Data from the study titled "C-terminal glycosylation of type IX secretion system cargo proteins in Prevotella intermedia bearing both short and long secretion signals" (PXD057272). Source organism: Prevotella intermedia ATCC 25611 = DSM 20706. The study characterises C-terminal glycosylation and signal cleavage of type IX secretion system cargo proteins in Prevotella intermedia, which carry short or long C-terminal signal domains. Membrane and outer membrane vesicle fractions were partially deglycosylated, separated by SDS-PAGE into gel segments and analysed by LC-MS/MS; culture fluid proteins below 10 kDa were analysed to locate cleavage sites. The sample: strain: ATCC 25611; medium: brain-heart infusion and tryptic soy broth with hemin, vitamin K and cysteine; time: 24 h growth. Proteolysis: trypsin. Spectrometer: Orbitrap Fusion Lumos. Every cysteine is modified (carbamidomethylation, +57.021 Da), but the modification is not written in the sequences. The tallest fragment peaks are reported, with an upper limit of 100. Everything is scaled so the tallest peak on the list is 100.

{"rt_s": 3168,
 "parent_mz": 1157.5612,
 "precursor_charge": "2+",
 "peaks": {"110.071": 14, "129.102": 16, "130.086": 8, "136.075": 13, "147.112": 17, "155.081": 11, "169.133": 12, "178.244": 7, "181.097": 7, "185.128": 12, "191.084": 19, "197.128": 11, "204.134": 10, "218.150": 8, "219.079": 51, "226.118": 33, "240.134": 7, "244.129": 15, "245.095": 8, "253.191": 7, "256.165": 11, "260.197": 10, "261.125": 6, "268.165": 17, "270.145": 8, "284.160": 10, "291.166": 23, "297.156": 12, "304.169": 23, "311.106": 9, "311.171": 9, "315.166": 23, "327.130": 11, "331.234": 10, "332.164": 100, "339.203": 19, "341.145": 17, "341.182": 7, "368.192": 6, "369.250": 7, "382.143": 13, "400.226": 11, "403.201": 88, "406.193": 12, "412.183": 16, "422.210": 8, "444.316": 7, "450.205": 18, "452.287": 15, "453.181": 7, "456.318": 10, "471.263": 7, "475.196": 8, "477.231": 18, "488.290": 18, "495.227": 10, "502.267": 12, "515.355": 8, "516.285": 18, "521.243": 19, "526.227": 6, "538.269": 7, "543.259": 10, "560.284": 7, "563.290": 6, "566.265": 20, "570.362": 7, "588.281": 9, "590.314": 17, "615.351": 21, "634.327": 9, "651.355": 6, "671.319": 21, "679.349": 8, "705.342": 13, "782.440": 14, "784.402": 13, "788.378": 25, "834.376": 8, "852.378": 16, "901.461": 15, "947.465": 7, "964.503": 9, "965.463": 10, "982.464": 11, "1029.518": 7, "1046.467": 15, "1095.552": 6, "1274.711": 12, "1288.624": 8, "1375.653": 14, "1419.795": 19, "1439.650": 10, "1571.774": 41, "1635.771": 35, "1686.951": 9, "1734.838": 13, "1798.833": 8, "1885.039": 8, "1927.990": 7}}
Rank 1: M(ox)ALALYPVSMQQIM(ox)DIADSGK - near certain, 99%
Monoisotopic mass: 2313.1055 Da | Precursor mass error: +1.0 ppm | Residues the ladder does not order: M1-A2, P7-V8, S9-Q12
What each peak is: 332.164 -> b3; 403.201 -> b4; 219.079 -> b2; 1571.774 -> y15-CH4SO; 1635.771 -> y15; 788.378 -> y8-CH4SO; 304.169 -> a3; 291.166 -> y3; 671.319 -> int. PVSMQQ; 615.351 -> b6-CH4SO; 339.203 -> b4-CH4SO; 191.084 -> a2; 516.285 -> b5; 488.290 -> a5; 477.231 -> y5; 147.112 -> y1; 590.314 -> y6; 268.165 -> b3-CH4SO; 852.378 -> y8; 129.102 -> y1-H2O; 452.287 -> b5-CH4SO; 901.461 -> y9-CH4SO; 1375.653 -> y13-CH4SO; 705.342 -> y7; 1734.838 -> y16-CH4SO; 136.075 -> imm(Y); 406.193 -> y4; 256.165 -> int. ALA; 155.081 -> b2-CH4SO; 1439.650 -> y13; 543.259 -> int. PVSMQ; 965.463 -> y9; 204.134 -> y2; 284.160 -> int. PVS; 1288.624 -> y12-CH4SO; 130.086 -> y1-NH3; 679.349 -> b6; 1798.833 -> y16; 475.196 -> int. SMQQ; 369.250 -> int. ALAL; 1029.518 -> y10-CH4SO; 651.355 -> a6
Further peaks fit a co-eluting peptide: ATAAAPQDANGAGFAQDLQALLAK, charge 2, m/z 1157.09; its peaks: 218.150 -> y2; 244.129 -> b3; 315.166 -> b4; 331.234 -> y3; 444.316 -> y4; 515.355 -> y5; 1274.711 -> y12; 1927.990 -> y19